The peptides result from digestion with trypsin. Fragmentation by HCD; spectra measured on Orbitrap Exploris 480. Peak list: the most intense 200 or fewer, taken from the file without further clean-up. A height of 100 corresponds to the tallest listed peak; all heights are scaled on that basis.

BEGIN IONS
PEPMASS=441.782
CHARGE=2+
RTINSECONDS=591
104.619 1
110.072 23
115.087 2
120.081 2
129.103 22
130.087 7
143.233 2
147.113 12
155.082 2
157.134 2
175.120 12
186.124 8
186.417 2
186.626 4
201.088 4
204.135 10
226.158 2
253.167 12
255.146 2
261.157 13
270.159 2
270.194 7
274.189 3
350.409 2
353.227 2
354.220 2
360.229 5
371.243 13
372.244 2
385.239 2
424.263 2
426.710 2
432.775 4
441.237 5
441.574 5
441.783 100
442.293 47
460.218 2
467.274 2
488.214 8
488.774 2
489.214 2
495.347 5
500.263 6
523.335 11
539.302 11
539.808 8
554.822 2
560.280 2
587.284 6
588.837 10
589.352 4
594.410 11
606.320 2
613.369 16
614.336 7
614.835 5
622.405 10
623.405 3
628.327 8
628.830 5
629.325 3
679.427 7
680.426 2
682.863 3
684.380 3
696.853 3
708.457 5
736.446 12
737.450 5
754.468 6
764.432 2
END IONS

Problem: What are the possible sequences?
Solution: LRPGVVGGK 0.99

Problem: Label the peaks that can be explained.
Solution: 147.113 y1 | 204.135 y2 | 261.157 y3 | 360.229 y4 | 613.369 y7 | 385.239 y8(2+) | 270.194 b2 | 523.335 b5 | 622.405 b6 | 679.427 b7 | 736.446 b8 | 129.103 y1-H2O | 130.087 y1-NH3 | 186.124 y2-H2O | 253.167 b2-NH3 | 594.410 a6 | 708.457 a8 | 432.775 prec-H2O(2+) | 441.783 prec(2+) | 623.405 b6 13C | 680.426 b7 13C | 737.450 b8 13C